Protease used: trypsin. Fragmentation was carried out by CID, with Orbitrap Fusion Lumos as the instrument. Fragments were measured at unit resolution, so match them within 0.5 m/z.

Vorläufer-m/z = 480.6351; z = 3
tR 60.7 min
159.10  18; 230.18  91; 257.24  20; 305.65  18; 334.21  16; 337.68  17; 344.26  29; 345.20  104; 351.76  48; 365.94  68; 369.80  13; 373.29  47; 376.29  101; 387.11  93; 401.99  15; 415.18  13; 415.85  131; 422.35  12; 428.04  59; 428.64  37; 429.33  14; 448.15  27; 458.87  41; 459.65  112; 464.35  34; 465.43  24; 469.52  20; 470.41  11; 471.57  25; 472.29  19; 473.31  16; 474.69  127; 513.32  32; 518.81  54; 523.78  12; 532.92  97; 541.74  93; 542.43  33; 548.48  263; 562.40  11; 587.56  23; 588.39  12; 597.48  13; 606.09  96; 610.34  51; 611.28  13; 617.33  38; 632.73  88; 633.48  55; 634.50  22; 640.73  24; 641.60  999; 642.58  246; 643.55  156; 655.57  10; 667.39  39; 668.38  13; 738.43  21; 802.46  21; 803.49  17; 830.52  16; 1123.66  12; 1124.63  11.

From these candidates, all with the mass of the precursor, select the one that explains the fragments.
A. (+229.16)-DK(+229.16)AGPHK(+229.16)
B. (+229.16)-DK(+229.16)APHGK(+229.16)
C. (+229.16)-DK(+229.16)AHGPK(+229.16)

Answer: A, (+229.16)-DK(+229.16)AGPHK(+229.16). Series b and y, matched ions: 17 for A, 10 for B and 11 for C.

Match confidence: near certain, 99%
Fragment matches:
376.29,y1+
513.32,y2+
610.34,y3+
667.39,y4+
738.43,y5+
548.48,y6++
345.20,b1+
351.76,b2++
387.11,b3++
830.52,b4+
415.85,b4++
464.35,b5++
532.92,b6++
474.69,precursor-H2O+++
611.28,y3+ isotope
668.38,y4+ isotope